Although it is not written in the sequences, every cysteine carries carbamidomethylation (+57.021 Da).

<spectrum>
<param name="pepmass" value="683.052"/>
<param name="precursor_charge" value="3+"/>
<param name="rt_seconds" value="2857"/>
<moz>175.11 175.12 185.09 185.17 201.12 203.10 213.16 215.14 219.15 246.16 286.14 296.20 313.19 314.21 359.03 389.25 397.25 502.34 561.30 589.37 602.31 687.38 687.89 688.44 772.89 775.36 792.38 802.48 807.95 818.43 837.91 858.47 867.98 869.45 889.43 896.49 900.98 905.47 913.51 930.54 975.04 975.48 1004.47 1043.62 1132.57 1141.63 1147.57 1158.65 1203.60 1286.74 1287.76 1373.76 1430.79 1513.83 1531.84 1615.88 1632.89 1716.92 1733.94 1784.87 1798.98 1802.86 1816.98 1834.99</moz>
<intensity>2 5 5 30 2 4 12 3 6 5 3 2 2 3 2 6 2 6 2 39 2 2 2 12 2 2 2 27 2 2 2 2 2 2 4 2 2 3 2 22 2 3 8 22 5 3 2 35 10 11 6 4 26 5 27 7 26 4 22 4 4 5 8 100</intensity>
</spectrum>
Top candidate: VITTTTGSKDLQNVSLTLR
Match probability: 0.99
Mods: none | Elemental formula: C87H155N25O31 | Intensity explained: 82% | Backbone bonds with an ion: 15 of 18
Matched peaks: 175.11: internal-TT-CO, 175.12: y_1, 185.09: internal-TT-H2O, 185.17: a_2, 201.12: internal-SL, 203.10: internal-TT, 213.16: b_2, 215.14: internal-IT, 296.20: b_3-H2O, 314.21: b_3, 389.25: y_3, 397.25: b_4-H2O, 502.34: y_4, 589.37: y_5, 688.44: y_6, 802.48: y_7, 807.95: y_15-H2O++, 858.47: y_16-H2O++, 913.51: y_8-NH3, 930.54: y_8, 1043.62: y_9, 1141.63: y_10-NH3, 1158.65: y_10, 1286.74: y_11, 1430.79: y_13, 1513.83: y_14-H2O, 1531.84: y_14, 1615.88: y_15-NH3, 1632.89: y_15, 1716.92: y_16-NH3, 1733.94: y_16, 1816.98: y_17-H2O, 1834.99: y_17
Likely co-fragmented peptide: VFEEGNAVAKDAQESLDAR (3+), giving 246.16: y_2, 561.30: y_5, 1004.47: y_9, 1203.60: y_11, 1802.86: y_17

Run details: In terms of species, the sample is from Candida albicans. Conditions of this sample: strain: T0; genotype: wild type; material: cells; medium: YPD; time: exponential phase (OD 1.0-1.5). Proteins were subjected to digestion with trypsin. Analysis was carried out on Q Exactive.